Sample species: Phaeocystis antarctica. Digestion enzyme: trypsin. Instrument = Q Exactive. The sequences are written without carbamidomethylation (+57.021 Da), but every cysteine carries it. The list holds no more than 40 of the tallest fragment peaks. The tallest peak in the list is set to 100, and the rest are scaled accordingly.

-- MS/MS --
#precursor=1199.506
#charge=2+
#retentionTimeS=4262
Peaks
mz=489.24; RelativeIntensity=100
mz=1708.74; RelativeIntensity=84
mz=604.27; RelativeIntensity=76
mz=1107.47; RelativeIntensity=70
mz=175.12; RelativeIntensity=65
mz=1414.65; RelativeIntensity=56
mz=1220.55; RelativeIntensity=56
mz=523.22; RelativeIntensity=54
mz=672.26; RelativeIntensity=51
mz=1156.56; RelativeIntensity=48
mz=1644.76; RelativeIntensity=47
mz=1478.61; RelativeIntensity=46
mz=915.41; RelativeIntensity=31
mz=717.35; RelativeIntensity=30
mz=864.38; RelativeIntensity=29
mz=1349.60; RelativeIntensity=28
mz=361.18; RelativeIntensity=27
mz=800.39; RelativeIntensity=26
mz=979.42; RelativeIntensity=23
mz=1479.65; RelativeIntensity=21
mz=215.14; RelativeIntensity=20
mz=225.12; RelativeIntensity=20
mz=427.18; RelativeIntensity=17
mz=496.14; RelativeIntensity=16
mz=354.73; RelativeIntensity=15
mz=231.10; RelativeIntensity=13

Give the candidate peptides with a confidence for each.
1) ELGENM(ox)TEEELQDM(ox)IDQADR (0.99)

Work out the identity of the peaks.
175.12 y1, 361.18 y3, 489.24 y4, 604.27 y5, 717.35 y6, 864.38 y7, 979.42 y8, 1107.47 y9, 1220.55 y10, 1349.60 y11, 1708.74 y14, 800.39 y7-64, 1156.56 y10-64, 1414.65 y12-64, 225.12 b2-18, 672.26 b6-18, 215.14 a2, 231.10 TE internal

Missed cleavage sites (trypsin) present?
No, none.

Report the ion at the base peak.
The peak at m/z 489.24 belongs to y4, i.e. the last 4 residues (QADR), charge 1+.

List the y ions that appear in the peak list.
y1, y3, y4, y5, y6, y7, y8, y9, y10, y11 and y14.

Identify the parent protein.
EF-hand domain-containing protein (PANT1444_LOCUS20961, A0A7S0I581), residues 132 to 151.